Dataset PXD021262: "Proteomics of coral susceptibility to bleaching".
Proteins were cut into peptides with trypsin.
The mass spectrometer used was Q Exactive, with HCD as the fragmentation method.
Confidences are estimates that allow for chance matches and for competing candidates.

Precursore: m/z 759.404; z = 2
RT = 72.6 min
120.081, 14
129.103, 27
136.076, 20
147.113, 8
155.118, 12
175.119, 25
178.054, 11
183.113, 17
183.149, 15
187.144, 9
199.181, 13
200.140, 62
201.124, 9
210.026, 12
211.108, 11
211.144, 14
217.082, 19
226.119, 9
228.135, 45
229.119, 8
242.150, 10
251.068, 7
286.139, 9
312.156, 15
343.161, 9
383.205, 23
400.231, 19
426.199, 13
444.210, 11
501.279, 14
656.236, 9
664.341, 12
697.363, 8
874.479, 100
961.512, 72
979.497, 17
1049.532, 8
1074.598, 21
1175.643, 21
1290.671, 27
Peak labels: 175.12 (y1 +R), 400.23 (y3 +PQ), 501.28 (y4 +T), 664.34 (y5 +Y), 874.48 (y7 +PI), 961.51 (y8 +S), 1074.60 (y9 +L), 1175.64 (y10 +T), 1290.67 (y11 +D), 228.14 (b2 +NL), 343.16 (b3 +D), 444.21 (b4 +T), 383.21 (y3-NH3), 211.11 (b2-NH3), 426.20 (b4-H2O), 200.14 (a2), 183.11 (internal-LS-H2O), 183.15 (internal-PI-CO), 201.12 (internal-LS), 211.14 (internal-PI), 217.08 (internal-DT), 226.12 (internal-PQ), 229.12 (internal-LD), 136.08 (immonium Y)
Likeliest peptide: NLDTLSPIYTPQR - secure
Chemical formula: C67H108N18O22
Backbone bonds with an ion: 9 of 12
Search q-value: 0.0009
Order not shown by the fragments: N1-L2, P7-I8, P11-Q12